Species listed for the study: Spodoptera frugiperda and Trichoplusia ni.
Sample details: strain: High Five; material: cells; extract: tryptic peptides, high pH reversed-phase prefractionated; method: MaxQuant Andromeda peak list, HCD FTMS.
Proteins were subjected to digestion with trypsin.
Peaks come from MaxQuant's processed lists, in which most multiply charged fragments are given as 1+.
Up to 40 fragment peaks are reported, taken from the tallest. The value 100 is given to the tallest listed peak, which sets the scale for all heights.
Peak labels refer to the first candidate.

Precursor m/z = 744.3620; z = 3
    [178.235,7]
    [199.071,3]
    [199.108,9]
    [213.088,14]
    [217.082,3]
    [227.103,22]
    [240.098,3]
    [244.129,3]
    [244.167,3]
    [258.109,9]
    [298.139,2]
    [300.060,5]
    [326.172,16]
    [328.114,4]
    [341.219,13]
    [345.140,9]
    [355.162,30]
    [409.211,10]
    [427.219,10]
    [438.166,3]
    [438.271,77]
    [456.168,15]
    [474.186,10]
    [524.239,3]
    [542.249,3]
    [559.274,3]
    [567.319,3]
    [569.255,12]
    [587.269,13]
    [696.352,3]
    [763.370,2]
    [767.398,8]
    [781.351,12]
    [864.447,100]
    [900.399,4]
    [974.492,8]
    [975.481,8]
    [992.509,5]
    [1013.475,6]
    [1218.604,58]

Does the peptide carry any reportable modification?
Modifications to report: none.

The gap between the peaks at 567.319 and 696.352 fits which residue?
The peaks are 129.033 apart, matching glutamate (E) with residue mass 129.043.

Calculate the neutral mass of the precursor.
Neutral mass = 3 × (m/z − 1.00728) = 2230.064 Da.

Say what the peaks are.
199.071 [b2-H2O+], 199.108 [TP internal], 213.088 [PD internal], 217.082 [b2+], 227.103 [PE internal], 240.098 [EQ-H2O internal], 244.167 [y2+], 258.109 [EQ internal], 298.139 [PAE internal], 326.172 [IPD internal], 328.114 [b3-H2O+], 341.219 [y3+], 345.140 [SEQ internal], 355.162 [PEQ internal], 427.219 [PDLT internal], 438.271 [y4+], 456.168 [b4-H2O+], 474.186 [b4+], 524.239 [PAEEP internal], 559.274 [a5+], 567.319 [y5+], 569.255 [b5-H2O+], 587.269 [b5+], 696.352 [y6+], 767.398 [y7+], 781.351 [b7-H2O+], 864.447 [y8+], 974.492 [y9-H2O+], 975.481 [y9-NH3+], 992.509 [y9+], 1013.475 [b9+], 1218.604 [y11+]

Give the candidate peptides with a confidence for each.
ESEQIPDLTPEQPAEEPPPK
Chance of being right: 0.99

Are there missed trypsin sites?
Missed cleavages: none.